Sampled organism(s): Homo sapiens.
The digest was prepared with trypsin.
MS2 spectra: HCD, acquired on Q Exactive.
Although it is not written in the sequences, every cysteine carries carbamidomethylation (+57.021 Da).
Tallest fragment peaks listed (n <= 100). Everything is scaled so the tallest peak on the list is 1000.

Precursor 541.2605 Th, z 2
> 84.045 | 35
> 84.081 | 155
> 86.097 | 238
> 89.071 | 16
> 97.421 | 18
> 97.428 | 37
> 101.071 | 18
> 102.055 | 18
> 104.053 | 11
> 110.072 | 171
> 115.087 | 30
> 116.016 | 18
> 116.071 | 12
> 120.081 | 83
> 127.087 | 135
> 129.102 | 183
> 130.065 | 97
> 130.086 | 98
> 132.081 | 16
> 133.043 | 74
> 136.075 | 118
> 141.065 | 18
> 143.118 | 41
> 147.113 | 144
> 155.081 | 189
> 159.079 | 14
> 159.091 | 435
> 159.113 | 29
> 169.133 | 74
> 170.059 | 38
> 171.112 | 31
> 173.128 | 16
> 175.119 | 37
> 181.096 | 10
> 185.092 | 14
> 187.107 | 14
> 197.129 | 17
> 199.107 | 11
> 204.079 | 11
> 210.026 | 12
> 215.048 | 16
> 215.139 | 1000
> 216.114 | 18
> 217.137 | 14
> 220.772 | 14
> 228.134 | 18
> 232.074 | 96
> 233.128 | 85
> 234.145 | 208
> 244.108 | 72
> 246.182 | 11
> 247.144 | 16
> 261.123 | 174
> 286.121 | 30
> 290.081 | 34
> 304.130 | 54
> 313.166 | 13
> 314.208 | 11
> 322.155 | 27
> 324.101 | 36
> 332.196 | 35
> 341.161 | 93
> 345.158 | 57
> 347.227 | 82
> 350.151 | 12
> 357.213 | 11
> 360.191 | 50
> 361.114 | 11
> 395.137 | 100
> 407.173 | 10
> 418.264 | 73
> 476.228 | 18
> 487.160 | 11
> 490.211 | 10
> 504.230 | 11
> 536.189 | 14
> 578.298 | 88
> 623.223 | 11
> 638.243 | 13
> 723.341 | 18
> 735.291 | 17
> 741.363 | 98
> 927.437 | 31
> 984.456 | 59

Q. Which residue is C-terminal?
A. Lysine (K)

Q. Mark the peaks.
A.
84.081: imm. K-NH3
86.097: imm. L/I
127.087: a2
129.102: y1-H2O
130.086: y1-NH3
133.043: imm. C(cam)
136.075: imm. Y
147.113: y1
155.081: b2
159.091: imm. W
234.145: y2
313.166: a3
341.161: b3
345.158: internal CAL
347.227: y3
395.137: internal YCA
407.173: internal GWY
418.264: y4
476.228: a4
504.230: b4
578.298: y5
723.341: y6-H2O
735.291: b6
741.363: y6
927.437: y7
984.456: y8

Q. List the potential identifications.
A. PGWYCALSK [secure, 99%]

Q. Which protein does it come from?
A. Tumor necrosis factor receptor superfamily member 1B (TNFRSF1B, P20333), residues 122 to 130.

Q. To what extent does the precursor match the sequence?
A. The calculated m/z is 541.2604, so the error is +0.2 ppm.

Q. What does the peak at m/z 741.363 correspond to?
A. m/z 741.363 is due to y6, that is, the last 6 residues (YCALSK), charge 1+.

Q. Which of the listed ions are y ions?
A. y1, y2, y3, y4, y5, y6, y7 and y8.